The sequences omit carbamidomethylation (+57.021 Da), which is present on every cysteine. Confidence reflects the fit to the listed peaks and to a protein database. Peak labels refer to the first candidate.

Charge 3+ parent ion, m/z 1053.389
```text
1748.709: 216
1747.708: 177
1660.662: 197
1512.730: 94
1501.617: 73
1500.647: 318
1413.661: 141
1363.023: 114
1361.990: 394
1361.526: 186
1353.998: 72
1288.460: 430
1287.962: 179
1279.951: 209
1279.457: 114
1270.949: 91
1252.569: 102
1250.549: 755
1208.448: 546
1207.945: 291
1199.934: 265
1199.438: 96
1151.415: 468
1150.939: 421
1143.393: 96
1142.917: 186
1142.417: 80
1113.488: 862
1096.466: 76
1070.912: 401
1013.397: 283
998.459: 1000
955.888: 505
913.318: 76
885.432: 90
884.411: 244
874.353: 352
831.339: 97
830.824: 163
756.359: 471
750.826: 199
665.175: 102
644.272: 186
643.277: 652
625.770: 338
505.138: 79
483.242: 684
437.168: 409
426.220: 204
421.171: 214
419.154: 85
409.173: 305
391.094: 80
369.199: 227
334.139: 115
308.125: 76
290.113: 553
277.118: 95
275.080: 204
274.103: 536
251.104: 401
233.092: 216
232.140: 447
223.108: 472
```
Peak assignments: y2+ +GR = 232.140; y3+ +H = 369.199; y4+ +G = 426.220; y5+ +G = 483.242; y6+ +C = 643.277; y7+ +L = 756.359; y8+ +Q = 884.411; y9+ +N = 998.459; y10+ +D = 1113.488; y11+ +H = 1250.549; y11++ = 625.770; y13+ +SY = 1500.647; y13++ = 750.826; y14+ +C = 1660.662; y15+ +S = 1747.708; y15++ = 874.353; y16++ +Y = 955.888; y17++ +D = 1013.397; y18++ +D = 1070.912; y19++ +C = 1150.939; y20++ +N = 1207.945; y21++ +C = 1287.962; b2+ +YS = 251.104; b3+ +G = 308.125; b4+ +E = 437.168; y10-NH3+ = 1096.466; y19-NH3++ = 1142.417; y20-NH3++ = 1199.438; y21-NH3++ = 1279.457; b2-H2O+ = 233.092; b3-H2O+ = 290.113; b4-H2O+ = 419.154; a2+ = 223.108; a4+ = 409.173; int(SGE) = 274.103; int(CN) = 275.080; int(EF) = 277.118; int(GEF) = 334.139; int(CDD) = 391.094; int(SGEF) = 421.171; int(NCDD) = 505.138; y19-NH3++ M+1 = 1142.917; y20-NH3++ M+1 = 1199.934; y20++ M+1 = 1208.448; y21-NH3++ M+1 = 1279.951; y21++ M+1 = 1288.460; y15+ M+1 = 1748.709
Proposed peptide: YSGEFCNCDDYSCSYHDNQLCGGHGR
Chance of being right: 99%
PTMs: only the fixed ones | Cleavages seen: 22 of 25 | Precursor neutral mass: 3157.145 Da

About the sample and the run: Species of origin: Dreissena polymorpha. Proteins were proteolysed with trypsin. Source instrument: Q Exactive.